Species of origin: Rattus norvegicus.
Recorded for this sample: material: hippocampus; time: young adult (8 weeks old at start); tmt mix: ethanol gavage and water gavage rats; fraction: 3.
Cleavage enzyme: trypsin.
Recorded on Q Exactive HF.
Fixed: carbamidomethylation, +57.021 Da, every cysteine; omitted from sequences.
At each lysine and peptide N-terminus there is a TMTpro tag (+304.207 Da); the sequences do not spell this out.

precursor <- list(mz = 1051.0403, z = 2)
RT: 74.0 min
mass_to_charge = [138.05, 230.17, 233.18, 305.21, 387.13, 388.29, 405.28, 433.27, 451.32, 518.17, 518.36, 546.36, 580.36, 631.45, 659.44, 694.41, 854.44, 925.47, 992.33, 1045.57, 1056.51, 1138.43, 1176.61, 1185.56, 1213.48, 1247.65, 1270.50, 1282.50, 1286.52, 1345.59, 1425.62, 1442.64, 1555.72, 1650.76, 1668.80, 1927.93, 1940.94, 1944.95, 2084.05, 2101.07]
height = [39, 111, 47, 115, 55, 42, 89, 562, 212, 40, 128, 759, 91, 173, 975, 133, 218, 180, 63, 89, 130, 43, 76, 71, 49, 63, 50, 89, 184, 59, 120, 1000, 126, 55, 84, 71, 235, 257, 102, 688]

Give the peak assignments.
y1 +K (451.32), y2 +E (580.36), y3 +N (694.41), y4 +C (854.44), y5 +A (925.47), y6 +M (1056.51), y7 +E (1185.56), y8 +C (1345.59), y9 +P (1442.64), y10 +L (1555.72), y11 +L (1668.80), b1 +Q (433.27), b2 +L (546.36), b3 +L (659.44), b6 +PCE (1045.57), b7 +M (1176.61), b8 +A (1247.65), b11 +CNE (1650.76), y9-NH3 (1425.62), a1 (405.28), a2 (518.36), a3 (631.45), p (2101.07), internal PCE (387.13), internal PCEM (518.17), intact tag (305.21)

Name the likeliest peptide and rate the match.
QLLPCEMACNEK (0.99)

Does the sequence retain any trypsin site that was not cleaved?
No missed cleavages.

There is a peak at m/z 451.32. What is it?
That's y1 at m/z 451.32, in other words the last residue (K), charge 1+.